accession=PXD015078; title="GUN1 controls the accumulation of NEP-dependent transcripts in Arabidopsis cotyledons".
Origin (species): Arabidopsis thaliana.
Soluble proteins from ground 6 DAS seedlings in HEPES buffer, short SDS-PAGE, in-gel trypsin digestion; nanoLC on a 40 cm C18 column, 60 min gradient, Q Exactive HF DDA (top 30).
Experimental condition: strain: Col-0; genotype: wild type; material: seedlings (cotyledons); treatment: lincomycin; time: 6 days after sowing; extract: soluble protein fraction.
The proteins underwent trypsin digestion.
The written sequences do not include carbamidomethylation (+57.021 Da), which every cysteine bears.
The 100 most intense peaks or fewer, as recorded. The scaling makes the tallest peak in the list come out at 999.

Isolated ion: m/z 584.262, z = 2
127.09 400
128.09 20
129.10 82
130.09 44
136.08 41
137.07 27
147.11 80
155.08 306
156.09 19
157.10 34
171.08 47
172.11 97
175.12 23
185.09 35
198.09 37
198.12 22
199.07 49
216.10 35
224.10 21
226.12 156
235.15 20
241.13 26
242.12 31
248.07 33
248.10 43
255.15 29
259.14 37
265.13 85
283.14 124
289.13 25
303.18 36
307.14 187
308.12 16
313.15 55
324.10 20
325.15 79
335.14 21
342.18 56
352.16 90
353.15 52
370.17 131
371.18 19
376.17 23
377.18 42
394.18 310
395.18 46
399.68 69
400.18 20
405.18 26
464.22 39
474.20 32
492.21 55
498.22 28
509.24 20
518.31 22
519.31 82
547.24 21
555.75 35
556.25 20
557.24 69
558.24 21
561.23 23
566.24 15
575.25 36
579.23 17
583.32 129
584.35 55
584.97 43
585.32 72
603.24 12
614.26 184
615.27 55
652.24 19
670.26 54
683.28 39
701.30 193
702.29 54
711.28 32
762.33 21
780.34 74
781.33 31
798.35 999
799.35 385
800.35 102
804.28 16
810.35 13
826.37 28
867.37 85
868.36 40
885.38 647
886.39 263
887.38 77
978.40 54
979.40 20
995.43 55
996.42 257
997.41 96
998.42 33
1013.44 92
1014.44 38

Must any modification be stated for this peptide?
Nope.

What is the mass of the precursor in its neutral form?
Evaluating 2 × (m/z − 1.00728) gives 1166.509 Da.

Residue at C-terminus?
It is lysine (K).

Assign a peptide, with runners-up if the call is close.
GPQSPSGYSCK (99%)

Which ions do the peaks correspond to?
y7 at 798.35, y8 at 885.38, a2 at 127.09, y7 13C at 799.35, y3 at 394.18, b2 at 155.08, y8 13C at 886.39, y9-NH3 at 996.42, y6 at 701.30, y2 at 307.14, y5 at 614.26, int(PQ) at 226.12, b4 at 370.17, b3 at 283.14, y7 13C2 at 800.35, y9-NH3 13C at 997.41, y9 at 1013.44, b4-H2O at 352.16, b3-H2O at 265.13, y8-H2O at 867.37, y1-H2O at 129.10, y1 at 147.11, y8 13C2 at 887.38, y7-H2O at 780.34, y7^2+ at 399.68, y4 at 557.24, a4 at 342.18, y9-H2O at 995.43, int(PQS) at 313.15, int(PSGYS) at 492.21, y5 13C at 615.27, y6 13C at 702.29, b4-NH3 at 353.15, y3 13C at 395.18, y1-NH3 at 130.09, imm(Y) at 136.08, y8-NH3 at 868.36, y6-H2O at 683.28, y9 13C at 1014.44, int(QS-H2O) at 198.09, p-H2O^2+ at 575.25, int(QS) at 216.10, y10^2+ at 555.75, int(SP) at 185.09, int(SP-CO) at 157.10, int(SC) at 248.07, y9-NH3 13C2 at 998.42, int(PSG) at 242.12, a3 at 255.15, y9-H2O^2+ at 498.22, b2-H2O at 137.07, int(PSGY) at 405.18, y2-H2O at 289.13, y3-H2O at 376.17, int(PQ-CO) at 198.12, int(PSG-H2O) at 224.10, y10-NH3^2+ at 547.24, y4 13C at 558.24, a2 13C at 128.09, y7^2+ 13C at 400.18, y10^2+ 13C at 556.25, int(PSGYSC) at 652.24, b4 13C at 371.18, b2 13C at 156.09

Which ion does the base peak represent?
Peak m/z 798.35 -> y7: the last 7 residues (PSGYSCK), charge 1+.

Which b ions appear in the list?
b2, b3 and b4.

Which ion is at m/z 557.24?
What appears at m/z 557.24 is y4, namely the last 4 residues (YSCK), charge 1+.

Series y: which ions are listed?
y1, y2, y3, y4, y5, y6, y7, y8, y9 and y10.